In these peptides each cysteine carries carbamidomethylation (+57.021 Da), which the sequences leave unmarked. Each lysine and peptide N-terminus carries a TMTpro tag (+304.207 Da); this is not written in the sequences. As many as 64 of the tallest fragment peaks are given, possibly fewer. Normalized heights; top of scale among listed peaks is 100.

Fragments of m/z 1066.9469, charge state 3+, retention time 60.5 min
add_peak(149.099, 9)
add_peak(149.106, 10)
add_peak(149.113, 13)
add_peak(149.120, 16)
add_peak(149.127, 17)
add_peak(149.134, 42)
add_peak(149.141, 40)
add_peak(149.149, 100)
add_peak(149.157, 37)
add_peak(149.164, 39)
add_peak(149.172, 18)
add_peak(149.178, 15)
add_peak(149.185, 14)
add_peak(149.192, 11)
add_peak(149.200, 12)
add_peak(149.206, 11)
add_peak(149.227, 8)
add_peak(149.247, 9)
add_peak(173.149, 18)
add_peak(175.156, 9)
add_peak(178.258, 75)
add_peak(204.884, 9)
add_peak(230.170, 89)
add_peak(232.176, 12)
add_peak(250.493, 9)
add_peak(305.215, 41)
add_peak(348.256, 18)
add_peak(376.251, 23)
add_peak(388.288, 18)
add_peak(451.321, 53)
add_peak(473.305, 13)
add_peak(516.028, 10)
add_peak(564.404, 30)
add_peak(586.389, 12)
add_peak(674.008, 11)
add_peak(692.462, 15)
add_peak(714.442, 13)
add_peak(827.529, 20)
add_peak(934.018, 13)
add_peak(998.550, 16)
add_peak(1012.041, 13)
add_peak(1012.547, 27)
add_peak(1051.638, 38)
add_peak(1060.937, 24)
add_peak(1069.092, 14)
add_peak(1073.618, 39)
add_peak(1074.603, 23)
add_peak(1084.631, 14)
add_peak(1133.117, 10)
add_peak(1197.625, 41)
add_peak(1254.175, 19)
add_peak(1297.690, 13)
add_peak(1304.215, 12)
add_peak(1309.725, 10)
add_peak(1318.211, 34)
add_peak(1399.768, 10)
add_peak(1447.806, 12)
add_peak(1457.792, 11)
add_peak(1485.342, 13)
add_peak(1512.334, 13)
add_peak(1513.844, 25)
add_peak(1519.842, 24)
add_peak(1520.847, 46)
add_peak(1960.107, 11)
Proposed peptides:
  AQKDEEKMEIQEIQLK, carrying a sodium ion in place of a proton (+21.982 Da) at an undetermined site (0.90)
Organism: Mus musculus; Observed mass: 3197.819 Da
Labelled peaks:
- 451.32: y1
- 564.40: y2
- 692.46: y3
- 1457.79: y9
- 1074.60: y12^2
- 376.25: b1
- 1051.64: b4
- 1309.73: b6
- 1012.55: b9^2
- 1069.09: b10^2
- 1133.12: b11^2
- 1254.18: b13^2
- 1318.21: b14^2
- 348.26: a1
- 1060.94: prec-H2O^3
- 305.22: whole tag

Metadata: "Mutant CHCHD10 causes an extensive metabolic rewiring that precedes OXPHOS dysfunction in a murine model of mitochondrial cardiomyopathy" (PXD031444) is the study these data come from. Origin (species): Mus musculus. Sample conditions: material: heart. The protease used was trypsin. Setup: Orbitrap Fusion Lumos, HCD.